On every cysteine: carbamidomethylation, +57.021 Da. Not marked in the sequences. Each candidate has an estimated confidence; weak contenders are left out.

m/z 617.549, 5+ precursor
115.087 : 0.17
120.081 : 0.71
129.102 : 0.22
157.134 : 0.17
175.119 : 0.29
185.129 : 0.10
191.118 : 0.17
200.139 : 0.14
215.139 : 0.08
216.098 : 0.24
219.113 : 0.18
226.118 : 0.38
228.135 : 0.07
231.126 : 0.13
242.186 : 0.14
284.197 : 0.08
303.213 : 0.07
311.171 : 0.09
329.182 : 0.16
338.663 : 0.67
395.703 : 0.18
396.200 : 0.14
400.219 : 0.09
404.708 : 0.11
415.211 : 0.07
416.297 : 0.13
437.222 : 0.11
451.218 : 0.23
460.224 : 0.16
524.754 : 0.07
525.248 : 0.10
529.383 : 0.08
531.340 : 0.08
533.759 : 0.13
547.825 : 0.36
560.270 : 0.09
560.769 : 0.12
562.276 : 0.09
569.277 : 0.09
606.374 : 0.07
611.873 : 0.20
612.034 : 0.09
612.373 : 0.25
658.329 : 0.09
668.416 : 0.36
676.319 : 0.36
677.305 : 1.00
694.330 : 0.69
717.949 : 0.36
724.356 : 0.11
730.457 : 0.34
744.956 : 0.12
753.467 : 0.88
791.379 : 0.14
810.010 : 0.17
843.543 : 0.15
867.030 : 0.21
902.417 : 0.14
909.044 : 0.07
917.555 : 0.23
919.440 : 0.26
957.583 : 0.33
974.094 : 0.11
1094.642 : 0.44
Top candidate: QFRFDPQFALTNIAVLKHNLNSLIKR (confident)
Mods: none | Formula: C142H227N41O36 | Calculated mass: 3082.7192 Da | Bonds covered: 20 of 25 | Protein's organism: Homo sapiens | Residues whose order the peaks leave open: Q1-D5, N21-S22
Fragment assignments: imm. F at 120.08, internal AL-CO at 157.13, y(1) at 175.12, internal AL at 185.13, internal FA-CO at 191.12, y(3)-NH3++ at 200.14, internal LT at 215.14, internal TN at 216.10, internal FA at 219.11, internal PQ at 226.12, internal NI at 228.14, internal LK at 242.19, internal IAV at 284.20, y(2) at 303.21, internal LTN-H2O at 311.17, internal LTN at 329.18, b(5)-H2O++ at 338.66, internal ALTN at 400.22, b(3)-NH3 at 415.21, y(3) at 416.30, b(7)-H2O++ at 451.22, b(7)++ at 460.22, b(8)-H2O++ at 524.75, b(8)-NH3++ at 525.25, y(4) at 529.38, b(8)++ at 533.76, y(9)++ at 547.83, b(9)-H2O++ at 560.27, b(9)-NH3++ at 560.77, b(4)-NH3 at 562.28, b(9)++ at 569.28, y(10)++ at 611.87, y(16)+++ at 612.03, y(10)++ isotope at 612.37, y(11)++ at 668.42, b(5)-H2O at 676.32, b(5)-NH3 at 677.31, b(5) at 694.33, y(12)++ at 717.95, b(12)-H2O++ at 724.36, y(6) at 730.46, y(13)-NH3++ at 744.96, y(13)++ at 753.47, b(6) at 791.38, y(14)++ at 810.01, y(7) at 843.54, y(15)++ at 867.03, b(7)-NH3 at 902.42, y(16)-NH3++ at 909.04, y(16)++ at 917.56, b(7) at 919.44, y(8) at 957.58, y(17)++ at 974.09, y(9) at 1094.64

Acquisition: This one is from Homo sapiens. Digestion: trypsin. Fragmentation type: HCD.